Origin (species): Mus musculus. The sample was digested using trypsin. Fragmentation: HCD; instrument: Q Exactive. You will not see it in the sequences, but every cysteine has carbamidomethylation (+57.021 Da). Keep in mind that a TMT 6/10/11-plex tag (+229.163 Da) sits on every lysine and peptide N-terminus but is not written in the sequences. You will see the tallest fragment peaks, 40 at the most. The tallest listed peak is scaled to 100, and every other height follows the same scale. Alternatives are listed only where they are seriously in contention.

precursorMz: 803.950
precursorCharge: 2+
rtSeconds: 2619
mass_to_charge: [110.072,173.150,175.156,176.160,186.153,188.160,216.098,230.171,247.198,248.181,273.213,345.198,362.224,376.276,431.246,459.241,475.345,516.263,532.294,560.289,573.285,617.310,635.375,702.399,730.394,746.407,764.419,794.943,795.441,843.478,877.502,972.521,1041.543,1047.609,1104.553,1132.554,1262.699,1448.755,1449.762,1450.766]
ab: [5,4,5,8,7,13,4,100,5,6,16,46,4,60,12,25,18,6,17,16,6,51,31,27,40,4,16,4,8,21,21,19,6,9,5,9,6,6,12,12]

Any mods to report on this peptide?
No.

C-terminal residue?
K (lysine).

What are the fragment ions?
230.171 = tag ion | 376.276 = y1 | 617.310 = b4 | 345.198 = b1 | 730.394 = b5 | 635.375 = y3 | 702.399 = a5 | 459.241 = b2 | 877.502 = y5 | 843.478 = b6 | 972.521 = b7 | 475.345 = y2 | 532.294 = a3 | 560.289 = b3 | 764.419 = y4 | 431.246 = a2 | 1047.609 = y7 | 1132.554 = b8 | 795.441 = precursor-NH3 2+ | 1262.699 = y9 | 1104.553 = a8 | 216.098 = internal NT | 746.407 = y4-H2O | 794.943 = precursor-H2O 2+

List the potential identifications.
1. DNTGILECVK (prob. 99%)

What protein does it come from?
Mitochondrial outer membrane protein SLC25A46 (Slc25a46, Q9CQS4), residues 232 to 241.

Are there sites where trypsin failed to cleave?
No missed sites.

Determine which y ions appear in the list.
y1, y2, y3, y4, y5, y7 and y9.

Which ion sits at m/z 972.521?
The peak at m/z 972.521 is b7: the first 7 residues (DNTGILE), charge 1+.